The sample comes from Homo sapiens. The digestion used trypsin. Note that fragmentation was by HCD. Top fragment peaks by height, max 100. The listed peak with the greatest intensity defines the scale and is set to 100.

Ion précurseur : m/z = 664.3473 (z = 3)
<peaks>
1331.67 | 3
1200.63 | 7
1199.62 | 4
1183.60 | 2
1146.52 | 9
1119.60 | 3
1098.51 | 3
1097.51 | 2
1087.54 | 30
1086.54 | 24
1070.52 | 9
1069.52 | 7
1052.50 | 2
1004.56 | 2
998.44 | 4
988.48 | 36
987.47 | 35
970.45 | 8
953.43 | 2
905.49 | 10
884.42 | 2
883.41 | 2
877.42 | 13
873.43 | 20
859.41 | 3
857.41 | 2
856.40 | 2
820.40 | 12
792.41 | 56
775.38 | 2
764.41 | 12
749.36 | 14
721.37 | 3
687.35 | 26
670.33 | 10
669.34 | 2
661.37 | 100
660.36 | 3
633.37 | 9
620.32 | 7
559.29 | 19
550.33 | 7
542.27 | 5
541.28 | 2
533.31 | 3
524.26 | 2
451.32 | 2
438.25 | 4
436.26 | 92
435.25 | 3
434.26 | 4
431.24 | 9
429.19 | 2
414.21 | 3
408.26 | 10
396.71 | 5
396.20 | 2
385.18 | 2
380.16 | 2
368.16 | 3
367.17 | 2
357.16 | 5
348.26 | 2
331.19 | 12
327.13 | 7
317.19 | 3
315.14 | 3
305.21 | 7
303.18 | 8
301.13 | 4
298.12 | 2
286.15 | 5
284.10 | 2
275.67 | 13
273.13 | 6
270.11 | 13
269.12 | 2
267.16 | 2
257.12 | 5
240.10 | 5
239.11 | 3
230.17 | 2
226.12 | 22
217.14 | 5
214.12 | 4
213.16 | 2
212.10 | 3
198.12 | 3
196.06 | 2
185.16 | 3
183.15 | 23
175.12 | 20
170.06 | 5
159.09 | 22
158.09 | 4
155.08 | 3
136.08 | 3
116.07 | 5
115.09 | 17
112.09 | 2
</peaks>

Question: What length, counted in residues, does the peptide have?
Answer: Residues: 13.

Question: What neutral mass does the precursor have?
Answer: That works out to 1990.020 Da: (m/z − 1.00728) × 3.

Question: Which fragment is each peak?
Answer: {"175.12": "y1 +R", "303.18": "y2 +Q", "431.24": "y3 +Q", "559.29": "y4 +Q", "687.35": "y5 +Q", "873.43": "y6 +W", "987.47": "y7 +N", "1086.54": "y8 +V", "1199.62": "y9 +I", "436.26": "b1 +[TMTpro]-M", "533.31": "b2 +P", "661.37": "b3 +Q", "792.41": "b4 +M", "905.49": "b5 +I", "1004.56": "b6 +V", "158.09": "y1-NH3", "286.15": "y2-NH3", "414.21": "y3-NH3", "541.28": "y4-H2O", "542.27": "y4-NH3", "670.33": "y5-NH3", "856.40": "y6-NH3", "970.45": "y7-NH3", "1069.52": "y8-NH3", "775.38": "b4-NH3", "408.26": "a1", "633.37": "a3", "764.41": "a4", "185.16": "IV-CO internal", "198.12": "PQ-CO internal", "213.16": "IV internal", "214.12": "VN internal", "226.12": "PQ internal", "257.12": "QQ internal", "273.13": "NW-CO internal", "301.13": "NW internal", "315.14": "WQ internal", "357.16": "PQM internal", "385.18": "QQQ internal", "429.19": "NWQ internal", "112.09": "R-NH3 immonium", "159.09": "W immonium", "305.21": "cleaved tag", "857.41": "y6-NH3 iso1", "988.48": "y7 iso1", "1087.54": "y8 iso1"}

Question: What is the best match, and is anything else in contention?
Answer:
  [TMTpro]-MPQMIVNWQQQQR 99%

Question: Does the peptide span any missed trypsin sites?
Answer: Zero.

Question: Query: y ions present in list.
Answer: y1, y2, y3, y4, y5, y6, y7, y8 and y9.

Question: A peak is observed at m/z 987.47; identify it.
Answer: m/z 987.47 represents y7, namely the last 7 residues (NWQQQQR), charge 1+.